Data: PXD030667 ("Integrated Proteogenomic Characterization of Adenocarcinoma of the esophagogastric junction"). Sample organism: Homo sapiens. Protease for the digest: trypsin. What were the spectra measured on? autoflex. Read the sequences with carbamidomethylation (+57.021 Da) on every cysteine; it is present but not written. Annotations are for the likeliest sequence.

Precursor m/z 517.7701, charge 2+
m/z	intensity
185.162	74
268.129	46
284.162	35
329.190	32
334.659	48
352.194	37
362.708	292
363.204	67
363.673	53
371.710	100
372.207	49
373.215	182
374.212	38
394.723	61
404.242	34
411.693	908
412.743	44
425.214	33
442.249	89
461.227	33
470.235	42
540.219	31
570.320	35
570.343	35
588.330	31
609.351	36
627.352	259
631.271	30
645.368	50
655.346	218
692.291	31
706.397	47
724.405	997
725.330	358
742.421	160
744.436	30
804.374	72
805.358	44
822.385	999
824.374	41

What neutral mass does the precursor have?
1033.526 Da, i.e. (m/z − 1.00728) × 2.

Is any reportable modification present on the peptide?
Yes, the peptide carries phosphorylation on S6.

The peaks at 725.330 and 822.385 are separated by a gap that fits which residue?
Gap 97.055: proline (P), residue mass 97.053.

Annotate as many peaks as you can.
a2+	185.162
y5++	334.659
y7-H3PO4++	362.708
y3+	373.215
y7++	411.693
y4-H3PO4+	442.249
y8++	461.227
y4+	540.219
y5-H3PO4+	570.343
y6-H3PO4+	627.352
y7-H3PO4+	724.405
y6+	725.330
y7-H2O+	804.374
y7-NH3+	805.358
y7+	822.385

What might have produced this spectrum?
* IVPGKS(ph)PTR (confidence 0.99)

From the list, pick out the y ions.
y3, y4, y5, y6, y7 and y8.

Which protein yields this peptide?
Rap1 GTPase-activating protein 1 (RAP1GAP, P47736), residues 479 to 487.

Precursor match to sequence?
The error is -6.3 ppm relative to the theoretical m/z of 517.7733.